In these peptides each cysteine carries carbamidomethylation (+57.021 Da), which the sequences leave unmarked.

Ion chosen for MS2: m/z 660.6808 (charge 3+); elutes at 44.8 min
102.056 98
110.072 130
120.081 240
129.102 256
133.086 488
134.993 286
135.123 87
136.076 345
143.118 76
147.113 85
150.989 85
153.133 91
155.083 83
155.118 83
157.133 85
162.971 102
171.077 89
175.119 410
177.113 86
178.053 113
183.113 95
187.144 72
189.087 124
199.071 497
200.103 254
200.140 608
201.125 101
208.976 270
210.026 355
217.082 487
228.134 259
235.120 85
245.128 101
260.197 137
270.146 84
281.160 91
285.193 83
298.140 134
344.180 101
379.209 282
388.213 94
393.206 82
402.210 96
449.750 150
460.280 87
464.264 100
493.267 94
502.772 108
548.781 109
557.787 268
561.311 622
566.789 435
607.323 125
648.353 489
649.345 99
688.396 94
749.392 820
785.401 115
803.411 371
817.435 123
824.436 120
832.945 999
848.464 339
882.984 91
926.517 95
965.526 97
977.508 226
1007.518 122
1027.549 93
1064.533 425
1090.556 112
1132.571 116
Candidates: {"ESVPRPHLSEVTSPFAAR": "99%"}
Mass error: -1.0 ppm
Bonds covered: 11 of 17
Source protein: MORC family CW-type zinc finger protein 3 (Morc3, F7BJB9)
Order not shown by the fragments: E1-S2, P4-H7, F15-A17
Annotated peaks: y1 (175.119), y4 (464.264), y5 (561.311), y5 2+ (281.160), y6 (648.353), y7 (749.392), y8 (848.464), y9 (977.508), y10 (1064.533), y15 2+ (832.945), b2 (217.082), b7 (803.411), b7 2+ (402.210), b10 (1132.571), b10 2+ (566.789), y15-NH3 2+ (824.436), b2-H2O (199.071), b3-H2O (298.140), b7-H2O (785.401), b7-H2O 2+ (393.206), b8-H2O 2+ (449.750), b9-H2O 2+ (493.267), b10-H2O 2+ (557.787), b11-H2O 2+ (607.323), a1 (102.056), a2 (189.087), internal LS-H2O (183.113), internal LS (201.125), internal PH (235.120), internal PF (245.128), imm(H) (110.072), imm(F) (120.081)

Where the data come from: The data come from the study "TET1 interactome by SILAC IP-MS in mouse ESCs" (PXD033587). Sample origin: Mus musculus. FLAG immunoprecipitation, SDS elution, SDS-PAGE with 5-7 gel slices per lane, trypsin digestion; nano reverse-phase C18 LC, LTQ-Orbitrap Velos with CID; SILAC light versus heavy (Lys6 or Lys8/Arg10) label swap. Conditions of this sample: material: embryonic stem cells; silac mix: Tet1 FLAG IP (light) vs empty vector IP (heavy). Digest: trypsin. Acquisition: HCD on LTQ Orbitrap Velos.